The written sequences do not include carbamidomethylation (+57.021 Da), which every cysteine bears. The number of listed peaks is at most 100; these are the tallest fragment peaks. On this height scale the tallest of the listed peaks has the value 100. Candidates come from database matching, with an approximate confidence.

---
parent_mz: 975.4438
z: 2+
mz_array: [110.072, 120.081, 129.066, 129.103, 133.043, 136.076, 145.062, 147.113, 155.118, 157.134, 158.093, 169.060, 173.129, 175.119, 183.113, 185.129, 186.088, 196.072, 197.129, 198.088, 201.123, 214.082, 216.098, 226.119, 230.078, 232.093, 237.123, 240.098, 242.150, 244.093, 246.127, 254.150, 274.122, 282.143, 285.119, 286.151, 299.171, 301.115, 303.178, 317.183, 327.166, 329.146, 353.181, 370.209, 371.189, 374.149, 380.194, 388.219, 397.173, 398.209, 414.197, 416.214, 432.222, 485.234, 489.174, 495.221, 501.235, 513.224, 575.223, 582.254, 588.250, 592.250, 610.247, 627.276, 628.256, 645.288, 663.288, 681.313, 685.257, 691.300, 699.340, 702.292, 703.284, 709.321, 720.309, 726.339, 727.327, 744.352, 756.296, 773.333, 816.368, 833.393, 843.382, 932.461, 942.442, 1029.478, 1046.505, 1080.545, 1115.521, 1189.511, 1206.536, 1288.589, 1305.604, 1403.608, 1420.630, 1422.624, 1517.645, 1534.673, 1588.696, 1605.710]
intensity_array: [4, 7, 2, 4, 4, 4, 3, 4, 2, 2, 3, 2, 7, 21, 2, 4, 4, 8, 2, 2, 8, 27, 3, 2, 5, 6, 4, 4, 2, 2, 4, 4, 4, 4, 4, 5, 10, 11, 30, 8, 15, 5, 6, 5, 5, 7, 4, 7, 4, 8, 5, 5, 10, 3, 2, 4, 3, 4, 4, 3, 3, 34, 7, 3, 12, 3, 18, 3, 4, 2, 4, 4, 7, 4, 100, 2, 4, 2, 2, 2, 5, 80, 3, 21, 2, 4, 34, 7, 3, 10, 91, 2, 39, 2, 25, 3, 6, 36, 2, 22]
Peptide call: GSSLANDVCNVLGACEQR (prob. 0.99)
Mods: only the fixed ones; Formula: C76H128N26O30S2; Precursor mass error: -0.0 ppm; Bond coverage: 16 of 17; Organism: Spodoptera frugiperda; Observed mass: 1948.873 Da; Order taken from the database: G1-S2
Labelled peaks: y(1) at 175.119, y(2) at 303.178, y(3) at 432.222, y(4) at 592.250, y(5) at 663.288, y(6) at 720.309, y(7) at 833.393, y(8) at 932.461, y(9) at 1046.505, y(10) at 1206.536, y(11) at 1305.604, y(12) at 1420.630, y(13) at 1534.673, y(14) at 1605.710, b(2) at 145.062, b(3) at 232.093, b(5) at 416.214, b(7) at 645.288, b(8) at 744.352, y(1)-NH3 at 158.093, y(2)-NH3 at 286.151, y(4)-NH3 at 575.223, y(6)-H2O at 702.292, y(6)-NH3 at 703.284, y(7)-NH3 at 816.368, y(9)-NH3 at 1029.478, y(10)-NH3 at 1189.511, y(12)-NH3 at 1403.608, y(13)-NH3 at 1517.645, y(14)-NH3 at 1588.696, b(3)-H2O at 214.082, b(4)-H2O at 327.166, b(7)-H2O at 627.276, b(7)-NH3 at 628.256, b(8)-H2O at 726.339, b(8)-NH3 at 727.327, a(5) at 388.219, internal GA at 129.066, internal LA-CO at 157.134, internal SL-CO at 173.129, internal SL-H2O at 183.113, internal LA at 185.129, internal AN at 186.088, internal SL at 201.123, internal ND at 230.078, internal LGA at 242.150, internal LAN at 299.171, internal AND at 301.115, internal NDV at 329.146, internal VCN at 374.149, internal LAND at 414.197, internal NDVC at 489.174, immonium C(cam) at 133.043

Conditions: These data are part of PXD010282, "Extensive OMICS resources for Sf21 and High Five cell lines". Organisms in this study: Spodoptera frugiperda and Trichoplusia ni. Sample details: strain: Sf21; material: cells; extract: tryptic peptides, high pH reversed-phase prefractionated; method: MaxQuant Andromeda peak list, HCD FTMS. Protease used: trypsin. Where isotope peaks gave a fragment's charge, it was converted to its singly charged m/z.